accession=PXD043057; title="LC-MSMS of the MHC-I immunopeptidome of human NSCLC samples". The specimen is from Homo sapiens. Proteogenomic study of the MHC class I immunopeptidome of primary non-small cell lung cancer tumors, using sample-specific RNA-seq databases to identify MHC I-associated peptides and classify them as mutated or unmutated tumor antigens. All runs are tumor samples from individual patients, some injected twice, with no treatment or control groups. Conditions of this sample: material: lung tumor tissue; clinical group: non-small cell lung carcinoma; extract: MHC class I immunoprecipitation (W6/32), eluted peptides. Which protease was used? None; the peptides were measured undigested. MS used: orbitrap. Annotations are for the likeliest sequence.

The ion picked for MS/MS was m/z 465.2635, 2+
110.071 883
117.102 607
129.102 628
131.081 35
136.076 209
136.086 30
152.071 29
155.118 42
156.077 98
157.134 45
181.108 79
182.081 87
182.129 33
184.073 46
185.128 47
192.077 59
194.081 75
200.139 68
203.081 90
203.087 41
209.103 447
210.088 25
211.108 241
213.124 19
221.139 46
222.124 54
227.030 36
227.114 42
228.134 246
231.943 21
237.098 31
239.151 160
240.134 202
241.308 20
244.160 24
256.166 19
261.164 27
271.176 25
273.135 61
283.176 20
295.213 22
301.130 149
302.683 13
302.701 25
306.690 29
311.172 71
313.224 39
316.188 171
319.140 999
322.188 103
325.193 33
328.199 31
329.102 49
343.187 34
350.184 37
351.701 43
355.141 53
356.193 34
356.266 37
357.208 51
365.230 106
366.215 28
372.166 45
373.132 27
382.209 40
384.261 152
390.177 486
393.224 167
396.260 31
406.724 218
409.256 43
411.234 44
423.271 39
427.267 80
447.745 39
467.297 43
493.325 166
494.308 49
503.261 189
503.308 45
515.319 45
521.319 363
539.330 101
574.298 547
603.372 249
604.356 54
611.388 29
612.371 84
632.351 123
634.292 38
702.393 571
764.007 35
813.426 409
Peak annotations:
110.071: Imm-H
136.076: Imm-Y
157.134: int(AI-CO)
181.108: int(AH-CO)
182.081: y1
185.128: int(AI)
200.139: a2
209.103: int(AH)
211.108: b2-NH3
228.134: b2
256.166: int(AIA)
301.130: y2-H2O
313.224: int(KAI)
319.140: y2
322.188: int(IAH)
328.199: int(QKA)
343.187: y6-NH3++
351.701: y6++
366.215: b7-NH3++
372.166: y3-H2O
384.261: int(KAIA)
390.177: y3
393.224: int(AIAH)
409.256: b4-H2O
427.267: b4
503.261: y4
574.298: y5
611.388: b6
702.393: y6
813.426: y7-NH3
Possible sequences: {"VQKAIAHY": "firm"}
Mods: none | Chemical formula: C43H68N12O11 | Monoisotopic mass: 928.5131 Da | Mass error: -0.6 ppm | Share of listed intensity explained: 56% | Neutral mass: 928.512 Da | Order taken from the database: V1-Q2